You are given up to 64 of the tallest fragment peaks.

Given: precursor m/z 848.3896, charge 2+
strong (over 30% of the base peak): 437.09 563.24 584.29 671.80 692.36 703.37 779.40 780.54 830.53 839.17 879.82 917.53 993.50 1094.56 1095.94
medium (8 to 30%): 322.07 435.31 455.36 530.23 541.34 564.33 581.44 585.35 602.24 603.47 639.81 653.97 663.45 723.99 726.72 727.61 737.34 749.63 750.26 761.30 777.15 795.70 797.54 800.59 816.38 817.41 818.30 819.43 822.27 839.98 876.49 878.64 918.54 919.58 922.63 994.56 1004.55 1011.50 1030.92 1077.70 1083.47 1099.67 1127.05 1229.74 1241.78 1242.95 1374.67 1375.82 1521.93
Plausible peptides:
#1 [-17.0265]-QEITFTDVSEQLM[+15.9949]R (0.99)
Modifications: cyclisation to pyroglutamate on the N-terminus and oxidation on M13 | Molecular formula: C72H114N18O27S | Precursor mass error: -10.3 ppm | Explained intensity: 50% | Protein match: Zinc finger protein 148 (ZNF148, Q9UQR1) | Protein's organism: Homo sapiens | Neutral mass: 1694.765 Da
Peaks accounted for: 322.07 (y2), 435.31 (y3), 455.36 (b4), 563.24 (y4), 564.33 (y4 iso1), 584.29 (b5-H2O), 602.24 (b5), 671.80 (y11²⁺), 692.36 (y5), 703.37 (b6), 779.40 (y6), 780.54 (y6 iso1), 839.17 (p-H2O²⁺), 917.53 (b8), 918.54 (b8 iso1), 993.50 (y8), 994.56 (y8 iso1), 1004.55 (b9), 1094.56 (y9), 1374.67 (b12), 1375.82 (b12 iso1)

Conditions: Biological source: Homo sapiens. Digestion: trypsin. Instrument = LTQ Orbitrap Velos; fragmentation = CID. Fragment m/z values are accurate only to about 0.5.